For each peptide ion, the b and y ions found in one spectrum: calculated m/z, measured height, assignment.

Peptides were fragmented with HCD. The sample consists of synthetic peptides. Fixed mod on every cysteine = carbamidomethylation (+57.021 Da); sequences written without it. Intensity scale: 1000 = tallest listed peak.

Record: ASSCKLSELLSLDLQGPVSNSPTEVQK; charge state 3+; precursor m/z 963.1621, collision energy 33
BEGIN PEAKS
701.383 / 1000 [y6]
989.490 / 900 [y9]
1242.632 / 790 [y12]
976.477 / 620 [b9]
788.415 / 510 [y7]
1185.611 / 490 [y11]
647.318 / 430 [b6]
863.393 / 410 [b8]
1089.561 / 390 [b10]
374.240 / 350 [y3]
275.171 / 320 [y2]
902.458 / 310 [y8]
147.113 / 220 [y1]
593.309 / 180 [y11^2]
1404.704 / 170 [b13]
534.234 / 160 [b5]
734.350 / 160 [b7]
503.282 / 150 [y4]
1088.558 / 130 [y10]
488.742 / 120 [b9^2]
588.800 / 120 [b11^2]
1176.593 / 120 [b11]
159.076 / 80 [b2]
406.139 / 80 [b4]
604.330 / 70 [y5]
1289.677 / 70 [b12]
545.284 / 60 [b10^2]
432.200 / 50 [b8^2]
1370.691 / 50 [y13]
621.820 / 40 [y12^2]
702.856 / 40 [b13^2]
1483.775 / 30 [y14]
1517.788 / 30 [b14]
1598.802 / 30 [y15]
544.783 / 20 [y10^2]
900.464 / 20 [b17^2]
1142.578 / 20 [b22^2]
1645.847 / 20 [b15]
END PEAKS

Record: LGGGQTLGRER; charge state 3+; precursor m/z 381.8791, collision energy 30
BEGIN PEAKS
515.773 / 1000 [y10^2]
487.262 / 230 [y9^2]
175.119 / 70 [y1]
458.752 / 40 [y8^2]
171.113 / 30 [b2]
366.212 / 20 [y6^2]
430.241 / 20 [y7^2]
731.416 / 20 [y6]
304.162 / 10 [y2]
315.688 / 10 [y5^2]
517.284 / 10 [y4]
END PEAKS

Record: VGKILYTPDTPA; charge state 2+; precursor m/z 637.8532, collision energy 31
BEGIN PEAKS
187.108 / 1000 [y2]
775.471 / 130 [b7]
500.235 / 110 [y5]
1088.599 / 100 [b10]
288.155 / 90 [y3]
398.276 / 90 [b4]
511.360 / 90 [b5]
674.424 / 90 [b6]
601.283 / 60 [y6]
285.192 / 40 [b3]
987.551 / 30 [b9]
END PEAKS

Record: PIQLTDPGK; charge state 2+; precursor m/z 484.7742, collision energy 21
BEGIN PEAKS
301.187 / 1000 [y3]
668.361 / 600 [b6]
758.404 / 360 [y7]
211.144 / 230 [b2]
339.203 / 170 [b3]
630.346 / 140 [y6]
452.287 / 70 [b4]
517.262 / 70 [y5]
871.488 / 40 [y8]
416.214 / 30 [y4]
436.248 / 30 [y8^2]
553.334 / 30 [b5]
147.113 / 20 [y1]
204.134 / 20 [y2]
379.706 / 20 [y7^2]
END PEAKS

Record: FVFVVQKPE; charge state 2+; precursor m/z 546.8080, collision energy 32
BEGIN PEAKS
247.144 / 1000 [b2]
600.335 / 450 [y5]
373.208 / 330 [y3]
245.113 / 290 [y2]
846.472 / 290 [y7]
394.213 / 270 [b3]
699.404 / 250 [y6]
501.267 / 170 [y4]
493.281 / 50 [b4]
300.671 / 20 [y5^2]
423.740 / 20 [y7^2]
945.556 / 20 [b8]
350.205 / 10 [y6^2]
592.349 / 10 [b5]
END PEAKS

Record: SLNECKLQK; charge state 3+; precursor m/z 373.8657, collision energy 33
BEGIN PEAKS
147.113 / 1000 [y1]
676.381 / 470 [y5]
388.255 / 380 [y3]
201.123 / 340 [b2]
275.171 / 210 [y2]
516.350 / 190 [y4]
338.694 / 170 [y5^2]
805.424 / 170 [y6]
460.237 / 160 [y7^2]
403.215 / 100 [y6^2]
919.467 / 40 [y7]
END PEAKS

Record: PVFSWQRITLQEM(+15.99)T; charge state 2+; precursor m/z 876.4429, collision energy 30
BEGIN PEAKS
197.128 / 1000 [b2]
267.101 / 452 [y2]
1356.742 / 384 [b11]
1228.684 / 370 [b10]
1115.600 / 301 [b9]
344.197 / 260 [b3]
1014.552 / 260 [b8]
743.396 / 219 [b12^2]
901.468 / 219 [b7]
396.144 / 192 [y3]
431.229 / 178 [b4]
1485.785 / 178 [b12]
1555.757 / 178 [y12]
678.875 / 164 [b11^2]
524.202 / 151 [y4]
1408.689 / 151 [y11]
558.303 / 137 [b9^2]
1135.578 / 137 [y9]
1321.657 / 110 [y10]
1007.519 / 96 [y8]
614.846 / 68 [b10^2]
816.914 / 68 [b13^2]
637.286 / 55 [y5]
745.367 / 55 [b6]
507.780 / 41 [b8^2]
617.308 / 41 [b5]
738.334 / 41 [y6]
120.066 / 27 [y1]
451.238 / 27 [b7^2]
END PEAKS

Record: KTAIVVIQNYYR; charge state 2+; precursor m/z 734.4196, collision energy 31
BEGIN PEAKS
1054.568 / 1000 [y8]
955.500 / 850 [y7]
1238.689 / 520 [y10]
856.431 / 500 [y6]
1339.737 / 350 [y11]
1167.652 / 290 [y9]
743.347 / 240 [y5]
513.340 / 160 [b5]
230.150 / 140 [b2]
414.271 / 140 [b4]
615.289 / 100 [y4]
175.119 / 80 [y1]
612.408 / 80 [b6]
301.187 / 70 [b3]
338.182 / 20 [y2]
END PEAKS

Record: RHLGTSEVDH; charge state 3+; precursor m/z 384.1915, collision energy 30
BEGIN PEAKS
294.167 / 1000 [b2]
156.077 / 710 [y1]
271.104 / 480 [y2]
232.640 / 260 [b4^2]
370.172 / 240 [y3]
464.273 / 240 [b4]
586.247 / 230 [y5]
407.251 / 130 [b3]
147.587 / 120 [b2^2]
204.129 / 120 [b3^2]
499.215 / 110 [y4]
744.316 / 100 [y7]
781.395 / 70 [b7]
565.320 / 60 [b5]
687.294 / 60 [y6]
283.164 / 50 [b5^2]
391.201 / 50 [b7^2]
652.353 / 30 [b6]
293.627 / 20 [y5^2]
326.680 / 20 [b6^2]
344.151 / 20 [y6^2]
END PEAKS

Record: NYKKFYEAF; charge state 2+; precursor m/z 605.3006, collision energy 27
BEGIN PEAKS
522.761 / 1000 [b8^2]
166.086 / 890 [y1]
932.488 / 840 [y7]
237.123 / 770 [y2]
548.279 / 460 [y8^2]
804.393 / 420 [y6]
973.478 / 410 [b7]
278.114 / 400 [b2]
487.243 / 270 [b7^2]
1044.515 / 230 [b8]
844.435 / 200 [b6]
681.372 / 170 [b5]
466.747 / 100 [y7^2]
534.303 / 90 [b4]
1095.551 / 80 [y8]
366.166 / 70 [y3]
529.229 / 60 [y4]
406.208 / 50 [b3]
676.298 / 30 [y5]
422.721 / 20 [b6^2]
END PEAKS

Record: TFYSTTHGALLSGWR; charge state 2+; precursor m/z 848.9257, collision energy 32
BEGIN PEAKS
859.478 / 1000 [y8]
996.537 / 800 [y9]
249.123 / 570 [b2]
724.868 / 570 [y13^2]
1097.585 / 440 [y10]
1285.665 / 440 [y12]
498.772 / 360 [y9^2]
643.336 / 340 [y12^2]
1198.633 / 260 [y11]
1448.728 / 250 [y13]
731.420 / 220 [y6]
175.119 / 210 [y1]
505.252 / 170 [y4]
618.336 / 150 [y5]
802.457 / 150 [y7]
599.820 / 140 [y11^2]
412.187 / 120 [b3]
549.296 / 110 [y10^2]
966.432 / 100 [b9]
1079.516 / 100 [b10]
798.402 / 80 [y14^2]
END PEAKS

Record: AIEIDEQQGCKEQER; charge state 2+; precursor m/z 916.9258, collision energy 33
BEGIN PEAKS
314.171 / 1000 [b3]
906.410 / 950 [y7]
185.128 / 870 [b2]
1406.596 / 800 [y11]
824.865 / 720 [y13^2]
760.344 / 570 [y12^2]
1034.468 / 510 [y8]
703.802 / 500 [y11^2]
1162.527 / 480 [y9]
646.288 / 420 [y10^2]
1291.570 / 390 [y10]
561.263 / 360 [y4]
175.119 / 350 [y1]
432.220 / 320 [y3]
689.358 / 310 [y5]
1519.681 / 210 [y12]
304.162 / 180 [y2]
1648.723 / 180 [y13]
542.282 / 160 [b5]
881.407 / 150 [y14^2]
849.388 / 140 [y6]
671.325 / 130 [b6]
581.767 / 110 [y9^2]
427.255 / 80 [b4]
799.383 / 60 [b7]
1401.631 / 60 [b12]
829.870 / 50 [b14^2]
1144.494 / 50 [b10]
END PEAKS

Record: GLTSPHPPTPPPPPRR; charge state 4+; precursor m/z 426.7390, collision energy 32
BEGIN PEAKS
556.322 / 1000 [y10^2]
408.746 / 460 [y7^2]
371.217 / 290 [y10^3]
175.119 / 210 [y1]
360.219 / 200 [y6^2]
507.796 / 200 [y9^2]
622.378 / 200 [y5]
171.113 / 150 [b2]
525.326 / 150 [y4]
311.693 / 110 [y5^2]
719.431 / 100 [y6]
416.904 / 80 [y11^3]
459.269 / 80 [y8^2]
478.265 / 70 [y13^3]
816.484 / 70 [y7]
428.273 / 60 [y3]
449.254 / 60 [y12^3]
511.948 / 50 [y14^3]
624.852 / 50 [y11^2]
338.866 / 40 [y9^3]
263.166 / 30 [y4^2]
272.160 / 30 [b3]
297.156 / 30 [b6^2]
272.833 / 20 [y7^3]
359.193 / 20 [b4]
673.378 / 20 [y12^2]
917.532 / 20 [y8]
208.131 / 10 [y5^3]
1014.584 / 10 [y9]
END PEAKS

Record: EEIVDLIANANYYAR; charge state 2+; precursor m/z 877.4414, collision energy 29
BEGIN PEAKS
942.443 / 1000 [y8]
1055.527 / 580 [y9]
259.092 / 430 [b2]
1283.638 / 420 [y11]
871.406 / 400 [y7]
372.177 / 340 [b3]
699.356 / 220 [b6]
1168.611 / 200 [y10]
1382.706 / 200 [y12]
586.272 / 190 [b5]
757.363 / 130 [y6]
686.326 / 110 [y5]
409.219 / 90 [y3]
471.245 / 70 [b4]
572.283 / 70 [y4]
246.156 / 60 [y2]
812.440 / 60 [b7]
175.119 / 50 [y1]
883.477 / 30 [b8]
1068.557 / 30 [b10]
1495.790 / 30 [y13]
END PEAKS